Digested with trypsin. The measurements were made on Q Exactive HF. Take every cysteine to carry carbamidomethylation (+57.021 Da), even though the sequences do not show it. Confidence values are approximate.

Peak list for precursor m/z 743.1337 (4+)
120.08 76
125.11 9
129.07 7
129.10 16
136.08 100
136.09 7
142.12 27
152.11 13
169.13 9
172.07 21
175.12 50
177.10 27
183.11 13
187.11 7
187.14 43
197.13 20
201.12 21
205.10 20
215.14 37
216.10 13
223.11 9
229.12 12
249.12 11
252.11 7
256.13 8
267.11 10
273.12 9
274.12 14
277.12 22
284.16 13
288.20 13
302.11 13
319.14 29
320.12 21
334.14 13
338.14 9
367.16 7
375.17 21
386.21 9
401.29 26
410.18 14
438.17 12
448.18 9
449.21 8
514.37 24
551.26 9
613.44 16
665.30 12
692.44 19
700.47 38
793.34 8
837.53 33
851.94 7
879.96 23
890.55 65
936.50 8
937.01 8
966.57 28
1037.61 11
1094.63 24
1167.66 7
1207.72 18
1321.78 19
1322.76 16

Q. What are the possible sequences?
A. LTNGFEVSSYIGGEGHNLQEHSVILIR - 0.99

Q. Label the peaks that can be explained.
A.
m/z 120.08: immonium F
m/z 136.08: immonium Y
m/z 172.07: int NG
m/z 175.12: y1+
m/z 177.10: int GF-CO
m/z 187.11: int VS
m/z 187.14: a2+
m/z 197.13: b2-H2O+
m/z 201.12: int EV-CO
m/z 205.10: int GF
m/z 215.14: b2+
m/z 216.10: int TN
m/z 229.12: int EV
m/z 249.12: int FE-CO
m/z 252.11: int HN
m/z 273.12: int TNG
m/z 277.12: int FE
m/z 288.20: y2+
m/z 319.14: int NGF
m/z 320.12: int SSY-H2O
m/z 334.14: int GFE
m/z 338.14: int SSY
m/z 386.21: b4+
m/z 401.29: y3+
m/z 438.17: int EGHN
m/z 448.18: int NGFE
m/z 514.37: y4+
m/z 613.44: y5+
m/z 700.47: y6+
m/z 837.53: y7+
m/z 879.96: y16++
m/z 966.57: y8+
m/z 1094.63: y9+
m/z 1207.72: y10+